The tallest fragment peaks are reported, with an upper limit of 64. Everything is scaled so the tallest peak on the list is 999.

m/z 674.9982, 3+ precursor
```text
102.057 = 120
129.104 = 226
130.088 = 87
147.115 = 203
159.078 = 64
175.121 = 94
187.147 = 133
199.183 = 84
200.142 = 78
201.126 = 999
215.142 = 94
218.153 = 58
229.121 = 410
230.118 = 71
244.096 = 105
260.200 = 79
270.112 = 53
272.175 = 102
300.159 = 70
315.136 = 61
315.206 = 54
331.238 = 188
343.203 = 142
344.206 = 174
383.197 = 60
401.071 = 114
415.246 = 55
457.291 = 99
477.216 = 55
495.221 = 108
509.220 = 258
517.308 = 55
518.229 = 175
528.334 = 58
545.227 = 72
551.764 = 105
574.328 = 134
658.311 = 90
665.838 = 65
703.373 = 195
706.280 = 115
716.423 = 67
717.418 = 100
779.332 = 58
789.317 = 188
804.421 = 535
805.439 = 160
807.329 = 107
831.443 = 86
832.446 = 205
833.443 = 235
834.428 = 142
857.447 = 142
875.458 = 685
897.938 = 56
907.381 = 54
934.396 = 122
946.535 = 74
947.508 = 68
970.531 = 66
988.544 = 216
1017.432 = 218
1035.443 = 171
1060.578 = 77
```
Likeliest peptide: DIAKDDM(ox)ETLATENEAIK
Reliability: 0.99
Runners-up: none found
Modifications: oxidation on M7
Molecular formula: C83H139N21O35S
Precursor mass error: +13.1 ppm
Share of listed intensity explained: 63%
Backbone bonds with an ion: 12 of 17
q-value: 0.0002
Species: Carnobacterium maltaromaticum
Precursor neutral mass: 2021.973 Da
Residues the ladder does not order: D1-I2, K4-D6, M7-E8, N14-E15
Fragment matches: immonium E = 102.06; y1-H2O = 129.10; y1-NH3 = 130.09; y1 = 147.12; internal TL-CO = 187.15; internal AK = 200.14; a2 = 201.13; internal TL = 215.14; b2 = 229.12; internal EN = 244.10; y2 = 260.20; b3 = 300.16; internal NEA = 315.14; y3 = 331.24; b9-H2O^2 = 509.22; b9^2 = 518.23; y5 = 574.33; b6 = 658.31; y6 = 703.37; y7 = 804.42; y8-H2O = 857.45; y8 = 875.46; y16^2 = 897.94; b8 = 934.40; y9-H2O = 970.53; y9 = 988.54; b9-H2O = 1017.43; b9 = 1035.44

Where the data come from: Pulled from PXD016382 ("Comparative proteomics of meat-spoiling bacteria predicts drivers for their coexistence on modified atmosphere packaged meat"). The enzyme used for digestion was trypsin. The instrument was Q Exactive HF-X, and the fragmentation method was HCD.